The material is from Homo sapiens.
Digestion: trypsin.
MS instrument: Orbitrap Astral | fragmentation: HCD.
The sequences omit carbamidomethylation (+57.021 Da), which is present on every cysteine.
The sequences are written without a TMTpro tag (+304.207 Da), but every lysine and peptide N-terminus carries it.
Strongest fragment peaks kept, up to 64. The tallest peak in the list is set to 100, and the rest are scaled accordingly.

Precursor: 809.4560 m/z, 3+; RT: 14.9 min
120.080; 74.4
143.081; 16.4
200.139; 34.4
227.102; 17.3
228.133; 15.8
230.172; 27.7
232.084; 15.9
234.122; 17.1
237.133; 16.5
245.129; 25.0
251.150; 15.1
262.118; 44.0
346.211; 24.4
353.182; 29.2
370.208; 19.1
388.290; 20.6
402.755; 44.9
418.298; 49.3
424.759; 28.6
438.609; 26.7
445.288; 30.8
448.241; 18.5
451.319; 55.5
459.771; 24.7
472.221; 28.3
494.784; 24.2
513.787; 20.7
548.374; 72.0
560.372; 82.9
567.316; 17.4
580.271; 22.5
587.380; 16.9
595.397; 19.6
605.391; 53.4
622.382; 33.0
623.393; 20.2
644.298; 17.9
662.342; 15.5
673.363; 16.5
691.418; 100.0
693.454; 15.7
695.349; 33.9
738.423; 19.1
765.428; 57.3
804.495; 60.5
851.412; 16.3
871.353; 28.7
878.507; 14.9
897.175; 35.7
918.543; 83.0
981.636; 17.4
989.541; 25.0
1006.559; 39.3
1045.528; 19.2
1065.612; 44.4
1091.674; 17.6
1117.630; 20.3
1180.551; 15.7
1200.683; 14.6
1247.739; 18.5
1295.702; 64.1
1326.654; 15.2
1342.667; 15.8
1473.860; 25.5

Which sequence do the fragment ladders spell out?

From precursor m/z 809.4560 and charge 3+, the neutral mass comes to 2425.346 Da.

The y series goes from the C-terminus, and its starting value is water plus a proton (19.018):
y1 451.319: +432.301 = K(+304.21)
y2 548.374: +97.055 = P
y3 605.391: +57.017 = G
y4 765.428: +160.037 = C(+57.02)
y5 878.507: +113.079 = L/I
y6 1006.559: +128.052 = Q
The whole peptide (MH+) lies 1419.79 above the last y ion, matching an unresolved gap

b series read N-terminus first; origin at a proton (1.007):
b1 418.298: +417.291 = L/I with the terminal +304.21
b3 560.372: +142.074 = a mass that would fit A + A
b4 691.418: +131.046 = M
b5 804.495: +113.077 = L/I
b6 918.543: +114.048 = N
b7 1065.612: +147.069 = F

Joining the ladders at b 1065.612 and y 1006.559: 355.19 = an unresolved gap

That gives L<gap 142.074>MLNF<gap 355.19>QLCGPK; these steps do not settle the rest. L stands for leucine or isoleucine, which have the same mass.

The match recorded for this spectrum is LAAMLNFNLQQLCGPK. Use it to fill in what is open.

Gap 142.074 -> AA (142.074)
Gap 355.19 -> NLQ (355.186)
Its calculated mass is 2425.347 Da, and the precursor gives 2425.346.

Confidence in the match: 0.99
Annotated peaks: y_1+ = 451.319, y_2+ = 548.374, y_3+ = 605.391, y_4+ = 765.428, y_5+ = 878.507, y_6+ = 1006.559, b_1+ = 418.298, b_3+ = 560.372, b_4+ = 691.418, b_5+ = 804.495, b_6+ = 918.543, b_7+ = 1065.612, y_3-H2O+ = 587.380, y_6-NH3+ = 989.541, AA internal = 143.081, LN-CO internal = 200.139, LN internal = 228.133, NF-CO internal = 234.122, ML internal = 245.129, NF internal = 262.118, LQQ internal = 370.208, immonium F = 120.080